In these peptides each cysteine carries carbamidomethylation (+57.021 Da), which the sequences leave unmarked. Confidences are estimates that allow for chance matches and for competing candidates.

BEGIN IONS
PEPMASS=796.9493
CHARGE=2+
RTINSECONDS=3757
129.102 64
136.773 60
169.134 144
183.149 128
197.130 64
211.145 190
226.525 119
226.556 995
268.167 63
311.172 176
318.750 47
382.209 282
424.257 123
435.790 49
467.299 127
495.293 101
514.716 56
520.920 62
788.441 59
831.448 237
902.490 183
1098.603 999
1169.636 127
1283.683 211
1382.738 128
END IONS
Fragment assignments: y(7) 831.448 | y(8) +A 902.490 | y(10) +PV 1098.603 | y(11) +A 1169.636 | y(12) +N 1283.683 | y(13) +V 1382.738 | b(2) +LP 211.145 | b(4) +VN 424.257 | b(5) +A 495.293 | a(2) 183.149 | a(5) 467.299 | parent-NH3(2+) 788.441 | int. PV-CO 169.134 | int. PV 197.130 | int. APV 268.167 | int. PVN 311.172 | int. PVNA 382.209
Ranked matches:
- LPVNAPVAPVANFQR, 0.90
PTMs: none
Chemical formula: C73H117N21O19
Cleavages seen: 6 of 14
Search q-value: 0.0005
Protein: Catalase (FOMPIDRAFT_1147363, S8E811)
Specificity: one end was not made by the enzyme
Order not shown by the fragments: L1-P2, P6-V7, P9-R15

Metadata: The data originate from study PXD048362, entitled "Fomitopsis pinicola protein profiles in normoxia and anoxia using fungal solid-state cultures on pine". Sampled organism(s): Fomitopsis pinicola. Digestion of the proteins employed trypsin. MS instrument: Orbitrap Exploris 480.